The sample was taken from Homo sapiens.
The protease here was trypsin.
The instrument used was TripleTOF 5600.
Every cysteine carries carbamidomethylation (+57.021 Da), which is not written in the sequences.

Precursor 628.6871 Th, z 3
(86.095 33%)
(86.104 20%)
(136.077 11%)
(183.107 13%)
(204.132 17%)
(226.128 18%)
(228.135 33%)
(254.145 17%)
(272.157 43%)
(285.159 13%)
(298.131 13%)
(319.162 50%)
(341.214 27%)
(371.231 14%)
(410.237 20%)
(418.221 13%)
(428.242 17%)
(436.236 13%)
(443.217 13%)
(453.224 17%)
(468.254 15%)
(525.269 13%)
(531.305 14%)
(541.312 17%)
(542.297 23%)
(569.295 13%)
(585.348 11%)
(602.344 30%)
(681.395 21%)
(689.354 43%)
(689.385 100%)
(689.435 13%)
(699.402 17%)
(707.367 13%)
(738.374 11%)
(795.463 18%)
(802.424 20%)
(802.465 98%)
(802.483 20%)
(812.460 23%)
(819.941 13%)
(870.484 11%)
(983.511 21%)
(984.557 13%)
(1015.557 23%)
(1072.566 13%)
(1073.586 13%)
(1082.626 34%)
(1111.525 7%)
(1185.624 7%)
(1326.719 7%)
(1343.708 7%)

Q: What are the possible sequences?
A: INLSLSALGNVISALVDGK
Confidence: 99%

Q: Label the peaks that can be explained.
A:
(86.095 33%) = imm. L/I
(86.104 20%) = unknown
(136.077 11%) = unknown
(183.107 13%) = unknown
(204.132 17%) = y2+
(226.128 18%) = unknown
(228.135 33%) = b2+
(254.145 17%) = unknown
(272.157 43%) = unknown
(285.159 13%) = unknown
(298.131 13%) = unknown
(319.162 50%) = y3+
(341.214 27%) = b3+
(371.231 14%) = unknown
(410.237 20%) = b4-H2O+
(418.221 13%) = unknown
(428.242 17%) = b4+
(436.236 13%) = unknown
(443.217 13%) = unknown
(453.224 17%) = unknown
(468.254 15%) = unknown
(525.269 13%) = unknown
(531.305 14%) = y5+
(541.312 17%) = unknown
(542.297 23%) = unknown
(569.295 13%) = unknown
(585.348 11%) = unknown
(602.344 30%) = y6+
(681.395 21%) = b7-H2O+
(689.354 43%) = unknown
(689.385 100%) = y7+
(689.435 13%) = unknown
(699.402 17%) = b7+
(707.367 13%) = unknown
(738.374 11%) = unknown
(795.463 18%) = b8-NH3+
(802.424 20%) = unknown
(802.465 98%) = y8+
(802.483 20%) = unknown
(812.460 23%) = unknown
(819.941 13%) = unknown
(870.484 11%) = unknown
(983.511 21%) = unknown
(984.557 13%) = unknown
(1015.557 23%) = unknown
(1072.566 13%) = unknown
(1073.586 13%) = unknown
(1082.626 34%) = b11+
(1111.525 7%) = unknown
(1185.624 7%) = unknown
(1326.719 7%) = y14-NH3+
(1343.708 7%) = unknown

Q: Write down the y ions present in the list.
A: y2, y3, y5, y6, y7 and y8.

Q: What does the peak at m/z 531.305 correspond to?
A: The peak at m/z 531.305 belongs to y5+, i.e. the last 5 residues (LVDGK), charge 1+.